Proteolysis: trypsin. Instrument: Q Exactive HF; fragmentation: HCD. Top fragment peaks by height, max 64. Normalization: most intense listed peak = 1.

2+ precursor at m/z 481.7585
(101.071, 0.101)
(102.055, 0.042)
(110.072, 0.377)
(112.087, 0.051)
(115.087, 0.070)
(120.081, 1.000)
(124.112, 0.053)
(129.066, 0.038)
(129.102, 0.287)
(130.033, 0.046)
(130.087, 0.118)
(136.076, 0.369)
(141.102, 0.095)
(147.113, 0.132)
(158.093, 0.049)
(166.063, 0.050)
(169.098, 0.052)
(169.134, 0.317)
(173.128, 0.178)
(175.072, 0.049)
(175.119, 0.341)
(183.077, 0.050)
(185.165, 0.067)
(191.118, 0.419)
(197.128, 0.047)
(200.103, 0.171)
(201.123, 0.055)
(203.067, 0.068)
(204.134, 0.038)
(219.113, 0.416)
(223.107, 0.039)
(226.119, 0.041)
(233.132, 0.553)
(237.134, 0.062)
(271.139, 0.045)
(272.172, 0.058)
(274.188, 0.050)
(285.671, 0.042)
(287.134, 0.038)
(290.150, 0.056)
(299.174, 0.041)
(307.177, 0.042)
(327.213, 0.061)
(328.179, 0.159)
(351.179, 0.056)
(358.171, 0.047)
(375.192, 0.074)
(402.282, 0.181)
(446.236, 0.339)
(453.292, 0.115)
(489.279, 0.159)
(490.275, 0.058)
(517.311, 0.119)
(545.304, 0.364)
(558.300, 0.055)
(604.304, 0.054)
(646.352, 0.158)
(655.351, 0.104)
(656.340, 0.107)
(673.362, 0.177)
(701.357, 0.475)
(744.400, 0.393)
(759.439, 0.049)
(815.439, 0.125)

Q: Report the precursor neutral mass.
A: Subtract 1.00728 from the m/z and multiply the result by 2: 961.502 Da.

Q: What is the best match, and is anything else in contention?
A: FAAQVAAER [0.99]

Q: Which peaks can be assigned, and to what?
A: 175.119 -> y1 +R | 446.236 -> y4 +AAE | 545.304 -> y5 +V | 673.362 -> y6 +Q | 744.400 -> y7 +A | 815.439 -> y8 +A | 219.113 -> b2 +FA | 290.150 -> b3 +A | 158.093 -> y1-NH3 | 287.134 -> y2-NH3 | 358.171 -> y3-NH3 | 655.351 -> y6-H2O | 656.340 -> y6-NH3 | 328.179 -> y6-H2O^2 | 191.118 -> a2 | 200.103 -> int(AQ) | 271.139 -> int(AAQ) | 101.071 -> imm(Q) | 102.055 -> imm(E) | 112.087 -> imm(R-NH3) | 120.081 -> imm(F)

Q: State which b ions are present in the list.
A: b2 and b3.

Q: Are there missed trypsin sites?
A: No missed cleavages.

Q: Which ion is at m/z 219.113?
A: The peak at m/z 219.113 comes from b2, that is, the first 2 residues (FA), charge 1+.

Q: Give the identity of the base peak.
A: At m/z 120.081 the ion is imm(F), which denotes the immonium ion of phenylalanine.